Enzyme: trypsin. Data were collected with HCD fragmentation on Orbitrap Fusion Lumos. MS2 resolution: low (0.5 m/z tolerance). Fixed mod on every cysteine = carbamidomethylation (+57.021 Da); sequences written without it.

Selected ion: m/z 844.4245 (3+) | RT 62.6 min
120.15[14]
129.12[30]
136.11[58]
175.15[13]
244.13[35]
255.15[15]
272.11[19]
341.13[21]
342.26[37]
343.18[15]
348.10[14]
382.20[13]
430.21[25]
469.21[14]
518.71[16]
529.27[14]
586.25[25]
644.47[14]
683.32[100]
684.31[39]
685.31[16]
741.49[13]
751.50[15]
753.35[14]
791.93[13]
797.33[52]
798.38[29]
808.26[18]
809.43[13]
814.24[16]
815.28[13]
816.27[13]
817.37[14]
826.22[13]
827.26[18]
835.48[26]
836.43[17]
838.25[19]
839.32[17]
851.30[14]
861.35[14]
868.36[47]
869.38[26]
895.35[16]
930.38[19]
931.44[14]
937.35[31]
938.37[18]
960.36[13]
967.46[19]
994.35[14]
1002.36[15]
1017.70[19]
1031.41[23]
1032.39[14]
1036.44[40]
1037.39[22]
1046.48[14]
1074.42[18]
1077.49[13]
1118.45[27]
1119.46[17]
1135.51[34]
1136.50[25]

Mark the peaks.
- 175.15: y1
- 272.11: y2
- 430.21: y4
- 529.27: y5
- 586.25: y6
- 683.32: y7
- 342.26: y7++
- 797.33: y8
- 868.36: y9
- 1031.41: y10
- 1118.45: y11
- 1074.42: y20++
- 937.35: b9
- 469.21: b9++
- 1036.44: b10
- 518.71: b10++
- 1135.51: b11
- 1002.36: b19++
- 851.30: y9-NH3
- 136.11: immonium Y
- 684.31: y7 isotope
- 798.38: y8 isotope
- 869.38: y9 isotope
- 938.37: b9 isotope
- 1032.39: y10 isotope
- 1037.39: b10 isotope
- 1119.46: y11 isotope
- 1136.50: b11 isotope

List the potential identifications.
LGITNDSHVVVYDSYANPGVSAPR (very high)

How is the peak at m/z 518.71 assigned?
mz=518.71; ion=b10++; description=the first 10 residues (LGITNDSHVV), charge 2+

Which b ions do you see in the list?
b9, b10, b11 and b19.